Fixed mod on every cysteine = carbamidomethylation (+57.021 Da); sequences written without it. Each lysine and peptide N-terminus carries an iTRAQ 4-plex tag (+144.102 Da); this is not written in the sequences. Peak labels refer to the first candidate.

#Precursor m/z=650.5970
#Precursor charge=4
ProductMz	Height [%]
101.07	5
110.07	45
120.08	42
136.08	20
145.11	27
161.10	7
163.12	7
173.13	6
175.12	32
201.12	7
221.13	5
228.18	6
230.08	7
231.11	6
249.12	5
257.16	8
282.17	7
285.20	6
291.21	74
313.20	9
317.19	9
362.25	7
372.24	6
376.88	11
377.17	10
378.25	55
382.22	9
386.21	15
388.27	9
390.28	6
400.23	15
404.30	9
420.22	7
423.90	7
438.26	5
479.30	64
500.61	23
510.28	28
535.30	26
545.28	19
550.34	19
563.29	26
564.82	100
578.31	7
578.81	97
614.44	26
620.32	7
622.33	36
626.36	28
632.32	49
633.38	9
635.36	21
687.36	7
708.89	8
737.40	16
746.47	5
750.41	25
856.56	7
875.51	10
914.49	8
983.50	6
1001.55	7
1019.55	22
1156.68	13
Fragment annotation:
m/z 291.21: y1
m/z 378.25: y2
m/z 479.30: y3
m/z 626.36: y4
m/z 983.50: y7
m/z 633.38: b3
m/z 317.19: b3++
m/z 746.47: b4
m/z 875.51: b5
m/z 438.26: b5++
m/z 1019.55: b7
m/z 510.28: b7++
m/z 578.81: b8++
m/z 386.21: b8+++
m/z 635.36: b9++
m/z 423.90: b9+++
m/z 708.89: b10++
m/z 737.40: y5-NH3
m/z 1001.55: b7-H2O
m/z 750.41: b11-H2O++
m/z 173.13: int TV-CO
m/z 201.12: int TV
m/z 221.13: int FT-CO
m/z 230.08: int ND
m/z 231.11: int FT-H2O
m/z 249.12: int FT
m/z 101.07: immonium Q
m/z 110.07: immonium H
m/z 120.08: immonium F
m/z 145.11: whole tag
Top hit: SKEIESGHIFTVNDQFTSK (firm)
Chemical formula: C107[13C]9H183N28[15N]3O36
Theoretical neutral mass: 2598.3655 Da
Matched intensity: 54%
Bonds covered: 12 of 18
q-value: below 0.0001
Neutral mass: 2598.359 Da

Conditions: Sample origin: Mus musculus. Sample details: material: sperm; itraq mix: Cmtm4 knockout and wild type. The digesting enzyme was trypsin. Acquired on Q Exactive.